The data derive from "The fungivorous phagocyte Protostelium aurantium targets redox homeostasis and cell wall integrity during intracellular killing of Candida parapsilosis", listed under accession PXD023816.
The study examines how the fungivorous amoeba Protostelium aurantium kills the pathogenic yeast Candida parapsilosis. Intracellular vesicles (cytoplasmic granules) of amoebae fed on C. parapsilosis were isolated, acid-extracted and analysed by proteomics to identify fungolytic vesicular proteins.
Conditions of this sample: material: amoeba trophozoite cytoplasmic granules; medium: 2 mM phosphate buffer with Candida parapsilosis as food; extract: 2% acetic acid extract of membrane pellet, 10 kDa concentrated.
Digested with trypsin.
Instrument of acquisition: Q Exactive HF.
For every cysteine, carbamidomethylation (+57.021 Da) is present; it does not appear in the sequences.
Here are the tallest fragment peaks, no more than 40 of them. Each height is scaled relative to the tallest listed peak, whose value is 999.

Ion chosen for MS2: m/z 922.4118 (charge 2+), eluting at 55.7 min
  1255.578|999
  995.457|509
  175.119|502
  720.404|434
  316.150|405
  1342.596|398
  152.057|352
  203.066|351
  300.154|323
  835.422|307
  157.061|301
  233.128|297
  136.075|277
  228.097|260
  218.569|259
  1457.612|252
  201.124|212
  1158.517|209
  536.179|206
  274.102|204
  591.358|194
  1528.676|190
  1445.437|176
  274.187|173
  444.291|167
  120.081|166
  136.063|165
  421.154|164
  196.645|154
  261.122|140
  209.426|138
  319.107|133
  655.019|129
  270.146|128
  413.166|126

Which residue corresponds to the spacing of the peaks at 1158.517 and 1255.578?
With a residue mass of 97.053, proline (P) matches the gap of 97.061.

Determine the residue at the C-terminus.
Arginine, i.e. R.

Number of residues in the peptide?
16 residues in total.

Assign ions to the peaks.
1255.58 is y10 | 995.46 is y8 | 175.12 is y1 | 720.40 is y6 | 316.15 is b3 | 1342.60 is y11 | 203.07 is b2 | 300.15 is int DIA | 835.42 is y7 | 233.13 is int PY-CO | 136.08 is imm Y | 1457.61 is y12 | 1158.52 is y9 | 536.18 is int PYCD | 274.10 is int ADS | 591.36 is y5 | 1528.68 is y13 | 274.19 is y2 | 444.29 is y4 | 120.08 is imm F | 421.15 is int PYC | 261.12 is int PY

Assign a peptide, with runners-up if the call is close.
SDIADSPYCDEFAVVR [very strong]

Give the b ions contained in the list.
b2 and b3.

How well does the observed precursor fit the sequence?
Calc. m/z 922.4120, error -0.2 ppm.

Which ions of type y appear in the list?
y1, y2, y4, y5, y6, y7, y8, y9, y10, y11, y12 and y13.

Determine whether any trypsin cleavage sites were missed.
No missed sites.